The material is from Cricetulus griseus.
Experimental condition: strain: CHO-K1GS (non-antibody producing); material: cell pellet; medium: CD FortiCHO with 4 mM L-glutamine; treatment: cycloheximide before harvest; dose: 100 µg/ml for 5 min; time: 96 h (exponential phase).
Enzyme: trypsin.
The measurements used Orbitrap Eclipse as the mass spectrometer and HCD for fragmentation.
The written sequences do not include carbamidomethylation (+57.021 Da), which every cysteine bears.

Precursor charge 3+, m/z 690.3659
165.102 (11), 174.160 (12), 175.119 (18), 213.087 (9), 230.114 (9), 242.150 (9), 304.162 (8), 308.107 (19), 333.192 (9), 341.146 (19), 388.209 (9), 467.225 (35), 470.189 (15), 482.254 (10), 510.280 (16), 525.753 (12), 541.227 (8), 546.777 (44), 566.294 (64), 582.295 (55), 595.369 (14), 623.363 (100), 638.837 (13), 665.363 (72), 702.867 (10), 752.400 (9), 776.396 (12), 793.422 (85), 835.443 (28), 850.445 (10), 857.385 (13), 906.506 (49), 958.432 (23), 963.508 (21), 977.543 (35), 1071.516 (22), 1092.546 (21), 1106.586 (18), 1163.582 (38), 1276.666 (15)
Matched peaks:
175.119	y1 +R
304.162	y2 +E
467.225	y3 +Y
566.294	y4 +V
665.363	y5 +V
793.422	y6 +Q
906.506	y7 +L
977.543	y8 +A
1106.586	y9 +E
510.280	b5
623.363	b6 +L
835.443	b8 +PD
963.508	b9 +Q
482.254	b9++
1092.546	b10 +E
546.777	b10++
1163.582	b11 +A
582.295	b11++
1276.666	b12 +L
638.837	b12++
702.867	b13++ +Q
752.400	b14++ +V
776.396	y6-NH3
388.209	y6-H2O++
595.369	a6
213.087	internal-PD
242.150	internal-LQ
341.146	internal-PDQ
470.189	internal-PDQE
541.227	internal-PDQEA
Top candidate: RPGQALPDQEALQVVYER 99%
Formula: C90H145N27O29 | Calculated monoisotopic mass: 2068.0702 Da | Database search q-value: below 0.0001 | Residues whose order the peaks leave open: R1-A5, P7-D8